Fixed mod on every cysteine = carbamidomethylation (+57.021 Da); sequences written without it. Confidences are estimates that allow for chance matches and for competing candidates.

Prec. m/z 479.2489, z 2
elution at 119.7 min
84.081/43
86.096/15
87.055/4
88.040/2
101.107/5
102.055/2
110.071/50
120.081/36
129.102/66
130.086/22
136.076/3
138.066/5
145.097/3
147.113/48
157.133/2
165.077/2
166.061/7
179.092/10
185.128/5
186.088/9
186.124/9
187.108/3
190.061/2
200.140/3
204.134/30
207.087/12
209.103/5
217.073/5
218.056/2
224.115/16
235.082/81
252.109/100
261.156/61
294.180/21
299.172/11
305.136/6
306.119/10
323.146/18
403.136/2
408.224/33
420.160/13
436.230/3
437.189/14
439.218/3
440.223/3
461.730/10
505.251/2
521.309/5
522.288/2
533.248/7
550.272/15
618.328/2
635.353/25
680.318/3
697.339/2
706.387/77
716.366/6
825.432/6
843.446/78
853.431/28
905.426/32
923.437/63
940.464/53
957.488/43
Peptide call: NHANLFGGK (99%)
Error: +0.5 ppm
Intensity explained: 77%
Order taken from the database: none
Explained peaks: 147.113 = y1, 204.134 = y2, 261.156 = y3, 408.224 = y4, 521.309 = y5, 635.353 = y6, 706.387 = y7, 843.446 = y8, 252.109 = b2, 323.146 = b3, 437.189 = b4, 550.272 = b5, 697.339 = b6, 129.102 = y1-H2O, 130.086 = y1-NH3, 186.124 = y2-H2O, 187.108 = y2-NH3, 618.328 = y6-NH3, 235.082 = b2-NH3, 305.136 = b3-H2O, 306.119 = b3-NH3, 420.160 = b4-NH3, 533.248 = b5-NH3, 680.318 = b6-NH3, 87.055 = a1, 224.115 = a2, 957.488 = precursor, 186.088 = int. AN, 209.103 = int. HA, 299.172 = int. ANL, 436.230 = int. HANL, 84.081 = imm. K-NH3, 86.096 = imm. L/I, 101.107 = imm. K, 110.071 = imm. H, 120.081 = imm. F

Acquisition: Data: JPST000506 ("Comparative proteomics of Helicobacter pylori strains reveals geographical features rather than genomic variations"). Recorded for this sample: organism: Helicobacter pylori. Enzymatic digestion was performed using trypsin.